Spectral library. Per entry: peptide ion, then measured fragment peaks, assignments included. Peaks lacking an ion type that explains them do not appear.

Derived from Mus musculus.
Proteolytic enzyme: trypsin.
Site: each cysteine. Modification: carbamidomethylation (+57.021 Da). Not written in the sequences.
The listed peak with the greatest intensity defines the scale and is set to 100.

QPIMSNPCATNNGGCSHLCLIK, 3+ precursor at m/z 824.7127
104.053 17 imm M
110.072 20 imm H
129.102 33 y1-H2O
130.086 29 y1-NH3
147.113 53 y1
208.108 26 b2-H2O
209.092 22 b2-NH3
258.091 19 int. PC
260.197 25 y2
453.215 18 b4-NH3
533.313 34 y4
646.393 25 y5
653.307 53 b6-H2O
818.711 24 p-H2O(3+)
870.488 18 y7
892.900 38 y16-NH3(2+)
901.407 100 y16(2+)
981.432 21 b9-H2O
1087.542 20 y9
1144.562 40 y10
1258.598 24 y11
1372.637 23 y12
1473.692 22 y13
Reliability: 0.99

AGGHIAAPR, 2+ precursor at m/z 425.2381
101.071 15 a2
110.072 100 imm H
175.119 60 y1
240.133 9 int. AAP
255.145 16 y2-NH3
295.151 21 a4
323.145 26 b4
332.699 17 y6(2+)
389.718 12 y8(2+)
414.246 55 y4
527.330 41 y5
Reliability: 0.99

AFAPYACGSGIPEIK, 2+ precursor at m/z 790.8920
120.081 16 imm F
129.102 16 y1-H2O
133.043 100 imm C(cam)
136.076 73 imm Y
147.113 15 y1
191.118 27 a2
219.113 34 b2
260.196 13 y2
332.161 16 int. APY
486.292 64 y4
646.319 13 y12(2+)
646.819 18 y12(2+) 13C
960.480 13 y9
1031.523 19 y10
Reliability: 0.99

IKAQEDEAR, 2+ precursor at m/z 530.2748
101.071 2 imm Q
175.118 13 y1
200.103 3 int. AQ
200.139 4 int. KA
242.186 9 b2
246.156 12 y2
313.223 4 b3
375.198 10 y3
465.221 3 y8-NH3(2+)
473.732 38 y8(2+)
490.227 7 y4
521.271 4 p-H2O(2+)
521.761 5 p-NH3(2+)
619.268 12 y5
729.308 3 y6-H2O
730.299 3 y6-NH3
747.324 18 y6
818.362 100 y7
946.452 6 y8
Reliability: 0.99